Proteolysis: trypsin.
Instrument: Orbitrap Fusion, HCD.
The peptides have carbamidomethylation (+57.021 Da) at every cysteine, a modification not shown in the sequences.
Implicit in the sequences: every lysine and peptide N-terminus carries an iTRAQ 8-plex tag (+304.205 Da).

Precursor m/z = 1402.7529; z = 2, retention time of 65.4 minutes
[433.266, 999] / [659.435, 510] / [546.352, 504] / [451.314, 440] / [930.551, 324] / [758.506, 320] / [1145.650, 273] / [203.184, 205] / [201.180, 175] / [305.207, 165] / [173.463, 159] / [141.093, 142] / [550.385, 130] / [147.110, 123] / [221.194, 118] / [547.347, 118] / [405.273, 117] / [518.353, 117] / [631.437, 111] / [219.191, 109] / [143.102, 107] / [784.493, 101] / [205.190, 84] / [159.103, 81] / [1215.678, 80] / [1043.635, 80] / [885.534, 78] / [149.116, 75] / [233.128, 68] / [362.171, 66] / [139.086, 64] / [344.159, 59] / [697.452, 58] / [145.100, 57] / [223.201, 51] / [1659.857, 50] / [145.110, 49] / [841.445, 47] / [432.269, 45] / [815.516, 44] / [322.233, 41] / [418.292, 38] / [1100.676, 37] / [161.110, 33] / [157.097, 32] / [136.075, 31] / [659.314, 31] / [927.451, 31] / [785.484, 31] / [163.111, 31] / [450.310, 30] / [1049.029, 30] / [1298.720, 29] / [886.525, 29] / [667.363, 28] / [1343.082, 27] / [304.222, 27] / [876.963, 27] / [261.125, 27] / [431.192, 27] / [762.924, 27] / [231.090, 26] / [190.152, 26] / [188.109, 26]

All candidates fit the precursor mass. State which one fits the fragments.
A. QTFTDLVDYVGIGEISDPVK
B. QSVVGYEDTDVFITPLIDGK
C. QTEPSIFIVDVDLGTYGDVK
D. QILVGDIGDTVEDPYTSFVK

D, peptide QILVGDIGDTVEDPYTSFVK. How many b and y ions match? 3 for A, 2 for B, 3 for C and 16 for D.

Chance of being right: 0.99
Matched peaks:
* 136.075 = Imm-Y
* 157.097 = internal-VG
* 344.159 = internal-PYT-18
* 362.171 = internal-PYT
* 405.273 = a1
* 433.266 = b1
* 451.314 = y1
* 518.353 = a2
* 546.352 = b2
* 550.385 = y2
* 631.437 = a3
* 659.435 = b3
* 697.452 = y3
* 758.506 = b4
* 784.493 = y4
* 815.516 = b5
* 885.534 = y5
* 930.551 = b6
* 1043.635 = b7
* 1100.676 = b8
* 1145.650 = y7
* 1215.678 = b9
* 1298.720 = b10-18
* 1659.857 = b13